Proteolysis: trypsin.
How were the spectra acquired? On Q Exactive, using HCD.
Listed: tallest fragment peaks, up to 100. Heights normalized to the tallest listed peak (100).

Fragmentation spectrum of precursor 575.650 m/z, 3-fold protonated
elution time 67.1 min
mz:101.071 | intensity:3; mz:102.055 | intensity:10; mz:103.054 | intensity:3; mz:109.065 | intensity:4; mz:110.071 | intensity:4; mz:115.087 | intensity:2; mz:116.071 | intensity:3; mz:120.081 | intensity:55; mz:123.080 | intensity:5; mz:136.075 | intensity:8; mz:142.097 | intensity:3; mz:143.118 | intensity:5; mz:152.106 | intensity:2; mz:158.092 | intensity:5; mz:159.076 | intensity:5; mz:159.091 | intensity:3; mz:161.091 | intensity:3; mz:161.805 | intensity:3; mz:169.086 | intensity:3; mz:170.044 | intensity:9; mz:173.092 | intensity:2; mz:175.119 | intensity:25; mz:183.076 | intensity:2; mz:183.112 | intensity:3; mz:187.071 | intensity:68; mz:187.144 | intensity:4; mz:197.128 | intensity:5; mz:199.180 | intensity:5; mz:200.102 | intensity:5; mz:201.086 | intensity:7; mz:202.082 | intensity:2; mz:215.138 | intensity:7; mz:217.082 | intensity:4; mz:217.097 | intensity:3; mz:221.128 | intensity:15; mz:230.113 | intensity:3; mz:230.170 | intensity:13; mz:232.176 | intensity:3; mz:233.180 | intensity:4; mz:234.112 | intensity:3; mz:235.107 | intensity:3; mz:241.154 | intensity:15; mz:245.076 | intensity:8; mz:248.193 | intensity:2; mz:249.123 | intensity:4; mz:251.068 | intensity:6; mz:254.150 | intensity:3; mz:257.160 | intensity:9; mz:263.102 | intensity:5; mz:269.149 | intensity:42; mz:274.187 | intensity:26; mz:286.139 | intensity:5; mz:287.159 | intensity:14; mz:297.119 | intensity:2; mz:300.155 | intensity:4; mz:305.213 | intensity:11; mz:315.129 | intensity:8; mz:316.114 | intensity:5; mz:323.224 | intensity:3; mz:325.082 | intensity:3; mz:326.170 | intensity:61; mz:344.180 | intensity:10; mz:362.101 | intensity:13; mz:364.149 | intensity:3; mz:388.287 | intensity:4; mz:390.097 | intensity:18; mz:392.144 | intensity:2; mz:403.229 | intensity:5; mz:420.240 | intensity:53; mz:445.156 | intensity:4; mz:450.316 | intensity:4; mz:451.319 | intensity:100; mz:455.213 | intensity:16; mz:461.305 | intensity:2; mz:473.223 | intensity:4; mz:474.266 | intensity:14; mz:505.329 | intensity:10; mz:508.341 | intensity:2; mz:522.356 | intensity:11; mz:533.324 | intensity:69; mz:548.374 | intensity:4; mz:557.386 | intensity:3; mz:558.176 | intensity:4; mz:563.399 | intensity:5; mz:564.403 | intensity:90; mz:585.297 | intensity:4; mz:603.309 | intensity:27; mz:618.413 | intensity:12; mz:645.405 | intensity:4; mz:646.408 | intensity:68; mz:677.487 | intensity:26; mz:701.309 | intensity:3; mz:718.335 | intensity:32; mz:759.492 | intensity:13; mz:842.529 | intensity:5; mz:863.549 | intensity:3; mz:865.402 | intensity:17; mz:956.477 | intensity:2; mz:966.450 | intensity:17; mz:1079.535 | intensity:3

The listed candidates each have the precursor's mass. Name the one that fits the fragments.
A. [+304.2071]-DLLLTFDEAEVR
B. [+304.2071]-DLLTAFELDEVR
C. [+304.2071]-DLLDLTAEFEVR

[+304.2071]-DLLLTFDEAEVR, labeled A. Looking at matched b and y ions, we get 13 for A, 7 for B and 7 for C.

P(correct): 0.99
Annotation:
  102.055 immonium E
  120.081 immonium F
  158.092 y1-NH3
  175.119 y1
  257.160 y2-NH3
  274.187 y2
  300.155 AEV internal
  305.213 whole tag
  316.114 DEA internal
  364.149 TFD internal
  392.144 FDE internal
  403.229 y3
  420.240 b1
  445.156 DEAE internal
  474.266 y4
  505.329 a2
  533.324 b2
  585.297 y5-H2O
  603.309 y5
  618.413 a3
  646.408 b3
  701.309 y6-NH3
  718.335 y6
  759.492 b4
  842.529 b5-H2O
  865.402 y7
  966.450 y8
  1079.535 y9